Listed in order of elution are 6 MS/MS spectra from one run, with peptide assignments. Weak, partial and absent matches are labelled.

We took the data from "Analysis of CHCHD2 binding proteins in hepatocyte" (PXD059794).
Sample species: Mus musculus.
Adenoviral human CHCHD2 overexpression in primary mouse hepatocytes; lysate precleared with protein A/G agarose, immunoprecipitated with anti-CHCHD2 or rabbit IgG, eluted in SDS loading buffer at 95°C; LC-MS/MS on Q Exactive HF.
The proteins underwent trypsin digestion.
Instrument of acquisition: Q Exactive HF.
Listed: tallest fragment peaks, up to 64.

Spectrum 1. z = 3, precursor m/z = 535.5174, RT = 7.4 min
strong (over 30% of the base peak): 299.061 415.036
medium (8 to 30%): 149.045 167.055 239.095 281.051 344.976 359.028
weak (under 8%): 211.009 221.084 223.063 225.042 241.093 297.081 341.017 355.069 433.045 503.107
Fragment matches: -
ID: unknown

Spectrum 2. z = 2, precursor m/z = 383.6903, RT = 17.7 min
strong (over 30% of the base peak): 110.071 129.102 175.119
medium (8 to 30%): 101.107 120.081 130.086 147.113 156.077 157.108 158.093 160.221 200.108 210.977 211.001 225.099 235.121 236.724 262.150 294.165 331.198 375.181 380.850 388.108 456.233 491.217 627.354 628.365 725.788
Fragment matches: [(101.11, "a1"), (120.08, "imm. F"), (129.10, "y1-H2O"), (130.09, "y1-NH3"), (147.11, "y1"), (375.18, "precursor-NH3++"), (491.22, "y5")]
ID: KFGGDDK
How sure: tentative
Alternative assignments: none in contention

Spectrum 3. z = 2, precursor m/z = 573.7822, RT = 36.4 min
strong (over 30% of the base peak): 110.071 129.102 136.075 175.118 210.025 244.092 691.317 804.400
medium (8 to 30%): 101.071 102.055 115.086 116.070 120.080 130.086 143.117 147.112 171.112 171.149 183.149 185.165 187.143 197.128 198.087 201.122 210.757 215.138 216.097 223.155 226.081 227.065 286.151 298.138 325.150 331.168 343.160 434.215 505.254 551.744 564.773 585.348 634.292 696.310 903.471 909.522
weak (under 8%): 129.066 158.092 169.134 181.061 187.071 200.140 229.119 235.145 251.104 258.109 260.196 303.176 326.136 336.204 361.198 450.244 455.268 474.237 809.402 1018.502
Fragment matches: -
ID: unassigned

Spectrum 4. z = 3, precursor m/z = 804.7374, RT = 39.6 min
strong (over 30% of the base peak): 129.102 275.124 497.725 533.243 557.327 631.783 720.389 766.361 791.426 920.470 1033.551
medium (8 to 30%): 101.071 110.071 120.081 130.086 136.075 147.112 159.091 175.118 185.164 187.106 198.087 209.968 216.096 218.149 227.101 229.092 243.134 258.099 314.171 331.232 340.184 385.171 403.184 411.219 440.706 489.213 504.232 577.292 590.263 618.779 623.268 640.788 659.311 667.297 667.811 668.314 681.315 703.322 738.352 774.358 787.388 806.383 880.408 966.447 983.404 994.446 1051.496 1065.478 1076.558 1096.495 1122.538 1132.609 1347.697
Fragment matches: -
ID: no peptide assigned

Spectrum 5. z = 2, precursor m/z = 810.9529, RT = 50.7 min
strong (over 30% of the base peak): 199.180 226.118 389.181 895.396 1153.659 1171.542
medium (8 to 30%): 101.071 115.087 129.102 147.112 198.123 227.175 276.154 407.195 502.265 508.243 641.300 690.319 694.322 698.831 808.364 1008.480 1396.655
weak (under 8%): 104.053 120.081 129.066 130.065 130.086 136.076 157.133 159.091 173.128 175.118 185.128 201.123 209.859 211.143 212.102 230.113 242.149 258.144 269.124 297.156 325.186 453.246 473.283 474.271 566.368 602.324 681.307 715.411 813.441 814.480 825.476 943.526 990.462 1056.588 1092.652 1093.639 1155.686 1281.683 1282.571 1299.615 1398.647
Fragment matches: -
ID: no reliable match

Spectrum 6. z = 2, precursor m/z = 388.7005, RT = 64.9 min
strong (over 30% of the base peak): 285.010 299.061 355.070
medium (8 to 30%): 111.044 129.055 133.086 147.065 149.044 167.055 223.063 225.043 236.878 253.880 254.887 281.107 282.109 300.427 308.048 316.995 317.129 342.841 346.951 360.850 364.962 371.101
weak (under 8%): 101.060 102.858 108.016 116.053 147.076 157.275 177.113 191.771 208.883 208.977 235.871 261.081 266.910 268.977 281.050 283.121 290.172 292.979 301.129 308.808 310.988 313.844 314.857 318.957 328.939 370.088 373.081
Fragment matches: -
ID: not identified